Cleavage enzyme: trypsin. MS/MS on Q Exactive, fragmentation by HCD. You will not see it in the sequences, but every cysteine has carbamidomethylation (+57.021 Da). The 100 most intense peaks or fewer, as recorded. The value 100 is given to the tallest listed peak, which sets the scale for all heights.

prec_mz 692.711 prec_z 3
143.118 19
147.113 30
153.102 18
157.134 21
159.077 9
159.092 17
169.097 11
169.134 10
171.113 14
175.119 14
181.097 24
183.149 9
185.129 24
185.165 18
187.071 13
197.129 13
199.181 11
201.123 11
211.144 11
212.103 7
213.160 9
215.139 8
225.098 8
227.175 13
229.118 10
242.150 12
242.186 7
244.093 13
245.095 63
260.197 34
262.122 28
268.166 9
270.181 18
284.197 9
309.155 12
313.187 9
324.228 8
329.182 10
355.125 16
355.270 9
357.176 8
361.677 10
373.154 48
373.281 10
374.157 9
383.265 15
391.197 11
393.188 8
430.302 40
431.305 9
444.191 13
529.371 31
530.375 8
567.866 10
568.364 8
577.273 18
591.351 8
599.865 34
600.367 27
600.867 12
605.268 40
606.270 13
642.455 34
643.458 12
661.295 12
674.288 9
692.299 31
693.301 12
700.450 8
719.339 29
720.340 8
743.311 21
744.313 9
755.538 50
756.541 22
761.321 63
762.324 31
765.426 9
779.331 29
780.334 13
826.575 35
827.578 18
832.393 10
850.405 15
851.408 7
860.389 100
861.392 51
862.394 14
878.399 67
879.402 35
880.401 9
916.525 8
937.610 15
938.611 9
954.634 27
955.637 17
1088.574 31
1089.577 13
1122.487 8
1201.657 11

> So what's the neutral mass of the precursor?
Take the m/z, subtract 1.00728, multiply what remains by 3, and you get 2075.111 Da.

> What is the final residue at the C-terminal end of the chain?
K, lysine.

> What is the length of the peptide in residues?
It has 20 residues.

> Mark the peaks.
int. GL-CO (143.118), y1 (147.113), int. AL-CO (157.134), int. AD-CO (159.077), int. VP-CO (169.134), int. GL (171.113), int. AL (185.129), int. LV-CO (185.165), int. AD (187.071), int. VP (197.129), int. LL-CO (199.181), int. DL-CO (201.123), a3 (212.103), int. LV (213.160), int. HS (225.098), int. LL (227.175), int. DL (229.118), y2-H2O (242.186), int. GAD (244.093), int. PM[Oxidation] (245.095), y2 (260.197), int. LVG (270.181), int. GLL (284.197), int. QAL (313.187), b4 (355.125), y3-H2O (355.270), int. GADL (357.176), int. PM[Oxidation]Q (373.154), y3 (373.281), int. PM[Oxidation]Q 13C (374.157), int. LLVG (383.265), y4 (430.302), y4 13C (431.305), int. PM[Oxidation]QA (444.191), y5 (529.371), y5 13C (530.375), y11-CH4SO++ (567.866), y11-CH4SO++ 13C (568.364), a6 (577.273), y11-NH3++ (591.351), y11++ (599.865), y11++ 13C (600.367), y11++ 13C2 (600.867), b6 (605.268), b6 13C (606.270), y6 (642.455), y6 13C (643.458), b13++ (661.295), b7-H2O (674.288), y7 (755.538), y7 13C (756.541), b8-H2O (761.321), b8-H2O 13C (762.324), b8 (779.331), b8 13C (780.334), y8 (826.575), y8 13C (827.578), a9 (850.405), a9 13C (851.408), b9-H2O (860.389), b9-H2O 13C (861.392), b9-H2O 13C2 (862.394), b9 (878.399), b9 13C (879.402), b9 13C2 (880.401), y9-NH3 (937.610), y9-NH3 13C (938.611), y9 (954.634), y9 13C (955.637), b11 (1122.487)

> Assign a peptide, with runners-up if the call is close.
[Gln->pyro-Glu]-QGADLHSSVPM[Oxidation]QALLVGLLK (very high, 99%)

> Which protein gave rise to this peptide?
Aminotransferase (VSAL_II0078, B6EQ64), residues 252 to 271.

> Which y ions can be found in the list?
y1, y2, y3, y4, y5, y6, y7, y8, y9 and y11.

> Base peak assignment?
m/z 860.389 is identified as b9-H2O, representing the first 9 residues (QGADLHSSV), charge 1+ after loss of water.